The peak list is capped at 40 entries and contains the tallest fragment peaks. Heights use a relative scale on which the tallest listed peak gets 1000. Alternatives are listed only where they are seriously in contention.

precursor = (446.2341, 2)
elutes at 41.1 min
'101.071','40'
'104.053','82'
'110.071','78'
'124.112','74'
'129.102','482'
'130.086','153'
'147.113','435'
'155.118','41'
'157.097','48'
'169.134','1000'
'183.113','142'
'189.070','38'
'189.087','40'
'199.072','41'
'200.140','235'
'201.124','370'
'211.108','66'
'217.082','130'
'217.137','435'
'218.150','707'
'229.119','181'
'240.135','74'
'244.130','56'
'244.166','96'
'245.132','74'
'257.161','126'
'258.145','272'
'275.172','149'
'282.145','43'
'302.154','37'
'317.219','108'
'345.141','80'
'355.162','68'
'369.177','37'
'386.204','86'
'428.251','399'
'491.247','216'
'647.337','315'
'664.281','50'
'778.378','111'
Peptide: LMGVSEQK
How sure: high, 99%
Elemental formula: C37H66N10O13S; Monoisotopic mass: 890.4532 Da; Precursor mass error: +0.6 ppm; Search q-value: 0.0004
Ion assignments: 129.102 [y1-H2O+], 147.113 [y1+], 217.137 [a2+], 647.337 [y6+], 258.145 [y2-NH3+], 491.247 [y4+], 130.086 [y1-NH3+], 275.172 [y2+], 257.161 [y2-H2O+], 778.378 [y7+], 386.204 [y3-H2O+], 104.053 [imm(M)], 345.141 [internal SEQ], 245.132 [b2+], 244.130 [internal GVS], 101.071 [imm(Q)], 302.154 [b3+]

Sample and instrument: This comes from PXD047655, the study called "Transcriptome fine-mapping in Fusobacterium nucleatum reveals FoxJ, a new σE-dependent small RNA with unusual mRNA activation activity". Sample species: Fusobacterium nucleatum subsp. nucleatum ATCC 23726. Sample conditions: strain: ATCC 23726; material: cells; genome: NZ_CP028109.1. Peptides were generated by digestion with trypsin. Fragment spectra were generated by HCD and measured on Orbitrap Fusion.